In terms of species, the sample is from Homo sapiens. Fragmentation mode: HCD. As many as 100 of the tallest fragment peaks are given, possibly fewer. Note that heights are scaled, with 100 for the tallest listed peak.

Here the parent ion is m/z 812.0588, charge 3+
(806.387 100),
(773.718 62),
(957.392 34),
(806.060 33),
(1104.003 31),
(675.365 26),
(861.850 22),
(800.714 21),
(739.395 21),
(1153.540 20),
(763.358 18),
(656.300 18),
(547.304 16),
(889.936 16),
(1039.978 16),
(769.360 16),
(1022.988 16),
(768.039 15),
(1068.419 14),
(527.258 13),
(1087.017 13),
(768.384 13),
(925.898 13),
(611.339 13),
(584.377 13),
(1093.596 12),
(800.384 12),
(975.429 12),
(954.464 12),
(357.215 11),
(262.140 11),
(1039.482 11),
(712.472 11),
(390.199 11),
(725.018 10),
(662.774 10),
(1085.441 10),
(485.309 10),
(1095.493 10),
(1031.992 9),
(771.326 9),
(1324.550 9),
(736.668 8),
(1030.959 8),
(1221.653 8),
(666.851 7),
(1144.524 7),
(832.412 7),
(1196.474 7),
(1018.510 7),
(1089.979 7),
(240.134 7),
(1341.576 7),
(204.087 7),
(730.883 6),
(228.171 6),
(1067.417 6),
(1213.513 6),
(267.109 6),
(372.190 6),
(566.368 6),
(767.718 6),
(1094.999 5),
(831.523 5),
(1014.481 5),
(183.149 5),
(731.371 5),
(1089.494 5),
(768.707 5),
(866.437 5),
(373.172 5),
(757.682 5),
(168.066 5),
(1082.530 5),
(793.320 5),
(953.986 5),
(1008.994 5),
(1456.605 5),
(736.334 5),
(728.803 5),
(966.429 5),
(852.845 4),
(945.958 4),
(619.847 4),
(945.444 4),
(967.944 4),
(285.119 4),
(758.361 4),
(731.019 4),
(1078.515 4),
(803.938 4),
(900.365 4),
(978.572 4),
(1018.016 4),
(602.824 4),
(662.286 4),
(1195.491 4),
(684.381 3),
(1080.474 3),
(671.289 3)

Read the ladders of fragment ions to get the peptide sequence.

Precursor neutral mass is 2433.155 Da (m/z 812.0588, charge state 3+).

y series, read from the C-terminus, starting from water plus a proton (19.018):
y2 262.140: +243.122 = a gap that could be D + K, or R + S
y3 390.199: +128.059 = Q
y4 527.258: +137.059 = H
y5 656.300: +129.042 = E
y6 771.326: +115.026 = D
y7 900.365: +129.039 = E
y8 957.392: +57.027 = G
y9 1085.441: +128.049 = Q
y10 1213.513: +128.072 = Q
y11 1341.576: +128.063 = Q
y12 1456.605: +115.029 = D
How far from the last y ion to MH+? 977.56 = unidentified residues

In the b series, reading runs from the N-terminus and begins at a proton (1.007):
b2 228.171: +227.164 = a gap that could be K + V
b3 357.215: +129.044 = E
b4 485.309: +128.094 = K
b5 584.377: +99.068 = V
b6 712.472: +128.095 = K
b8 978.572: +266.100 = a gap that could be E + H
b9 1093.596: +115.024 = D
b10 1221.653: +128.057 = Q

Partial sequence: <227.164>EKVK<266.100>DQQQGEDEHQ<243.122>.

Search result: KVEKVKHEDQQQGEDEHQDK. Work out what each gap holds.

KV weighs 227.163, for the gap of 227.164.
HE weighs 266.102, for the gap of 266.100.
DK weighs 243.122, for the gap of 243.122.
The whole peptide comes to 2433.152 Da, against 2433.155 measured.

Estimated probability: 0.99
Annotated peaks:
m/z 806.387: p-NH3^3
m/z 957.392: y8
m/z 806.060: p-H2O^3
m/z 1104.003: y18^2
m/z 675.365: b11^2
m/z 861.850: y14^2
m/z 739.395: b12^2
m/z 1153.540: y19^2
m/z 656.300: y5
m/z 547.304: b9^2
m/z 889.936: b15^2
m/z 1039.978: y17^2 13C
m/z 769.360: y19^3
m/z 1022.988: b17^2
m/z 1068.419: y9-NH3
m/z 527.258: y4
m/z 1087.017: b18^2
m/z 925.898: y15^2
m/z 611.339: b10^2
m/z 584.377: b5
m/z 1093.596: b9
m/z 975.429: y16^2
m/z 954.464: b16^2
m/z 357.215: b3
m/z 262.140: y2
m/z 1039.482: y17^2
m/z 712.472: b6
m/z 390.199: y3
m/z 662.774: y11-NH3^2
m/z 1085.441: y9
m/z 485.309: b4
m/z 1095.493: y18-NH3^2
m/z 771.326: y6
m/z 1324.550: y11-NH3
m/z 736.668: y18^3 13C
m/z 1030.959: y17-NH3^2
m/z 1221.653: b10
m/z 666.851: b11-NH3^2
m/z 1144.524: b19^2
m/z 832.412: b14^2
m/z 1196.474: y10-NH3
m/z 1341.576: y11
m/z 730.883: b12-NH3^2
m/z 228.171: b2
m/z 1213.513: y10
m/z 267.109: int. HE
m/z 372.190: y3-H2O
m/z 566.368: b5-H2O
m/z 1094.999: y18-H2O^2
m/z 831.523: b7-H2O
m/z 1014.481: b17-NH3^2
m/z 373.172: y3-NH3
m/z 793.320: y13^2
m/z 1456.605: y12
m/z 736.334: y18^3
m/z 728.803: y12^2
m/z 966.429: y16-H2O^2
m/z 852.845: y14-H2O^2
m/z 945.958: b16-NH3^2
m/z 945.444: b16-H2O^2
m/z 1078.515: b18-NH3^2
m/z 900.365: y7
m/z 978.572: b8
m/z 602.824: b10-NH3^2
m/z 662.286: y11-H2O^2
m/z 1195.491: y10-H2O
m/z 671.289: y11^2